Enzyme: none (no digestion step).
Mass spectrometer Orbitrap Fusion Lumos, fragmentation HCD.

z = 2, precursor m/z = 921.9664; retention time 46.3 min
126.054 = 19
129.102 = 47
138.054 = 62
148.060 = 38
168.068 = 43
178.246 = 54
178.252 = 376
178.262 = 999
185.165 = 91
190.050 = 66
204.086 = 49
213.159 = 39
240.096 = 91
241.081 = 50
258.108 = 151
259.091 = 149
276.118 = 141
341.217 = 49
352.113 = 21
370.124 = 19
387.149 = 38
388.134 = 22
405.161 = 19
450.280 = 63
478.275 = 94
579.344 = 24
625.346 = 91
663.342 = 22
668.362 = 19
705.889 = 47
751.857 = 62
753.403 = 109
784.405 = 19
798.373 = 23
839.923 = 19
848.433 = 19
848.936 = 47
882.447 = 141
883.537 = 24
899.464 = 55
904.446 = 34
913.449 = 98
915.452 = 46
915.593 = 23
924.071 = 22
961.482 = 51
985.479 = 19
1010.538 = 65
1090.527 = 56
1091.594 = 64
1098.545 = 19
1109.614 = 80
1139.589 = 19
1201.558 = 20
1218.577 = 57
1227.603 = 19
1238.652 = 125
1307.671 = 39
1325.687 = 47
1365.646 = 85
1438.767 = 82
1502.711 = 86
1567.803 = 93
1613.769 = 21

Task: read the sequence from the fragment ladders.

A neutral mass of 1841.918 Da follows from the precursor at m/z 921.9664 with charge 2+.

Here is the y series, read from the C-terminus and starting from water plus a proton (19.018):
y1 148.060: +129.042 = E
y2 276.118: +128.058 = Q
y3 405.161: +129.043 = E
y 961.482: +556.321 = an unresolved gap
y 1090.527: +129.045 = E
y 1218.577: +128.050 = Q
y 1365.646: +147.069 = F
y 1502.711: +137.065 = H
Final y -> MH+: 340.21 = an unresolved gap

b ladder, read from the N-terminal end, beginning with a proton (1.007):
b2 213.159: +212.152 = maybe L/I + V; order not shown
b3 341.217: +128.058 = Q
b4 478.275: +137.058 = H
b5 625.346: +147.071 = F
b6 753.403: +128.057 = Q
b7 882.447: +129.044 = E
b8 1010.538: +128.091 = K
b9 1109.614: +99.076 = V
b10 1238.652: +129.038 = E
b11 1325.687: +87.035 = S
b12 1438.767: +113.080 = L/I
b13 1567.803: +129.036 = E
Interval from the last b ion to the full peptide (MH+ less H2O): 257.11 = maybe A + W, or E + Q; order not shown

Combined: {212.152}QHFQEKVESLEQE. These steps give only the mass of each gap. Mass does not tell L from I, so L stands for either.

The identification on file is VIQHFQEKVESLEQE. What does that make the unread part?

VI accounts for the 212.152 gap (calc. 212.152).
Calculated mass 1841.916 Da; observed 1841.918 Da.

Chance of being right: 99%
Annotation: 148.06 [y1], 185.17 [a2], 213.16 [b2], 258.11 [y2-H2O], 259.09 [y2-NH3], 276.12 [y2], 341.22 [b3], 387.15 [y3-H2O], 388.13 [y3-NH3], 405.16 [y3], 450.28 [a4], 478.28 [b4], 625.35 [b5], 663.34 [b11²⁺], 751.86 [y12²⁺], 753.40 [b6], 784.41 [b13²⁺], 839.92 [b14-NH3²⁺], 848.43 [b14²⁺], 882.45 [b7], 913.45 [precursor-NH3²⁺], 961.48 [y8], 1010.54 [b8], 1090.53 [y9], 1091.59 [b9-H2O], 1109.61 [b9], 1201.56 [y10-NH3], 1218.58 [y10], 1238.65 [b10], 1307.67 [b11-H2O], 1325.69 [b11], 1365.65 [y11], 1438.77 [b12], 1502.71 [y12], 1567.80 [b13]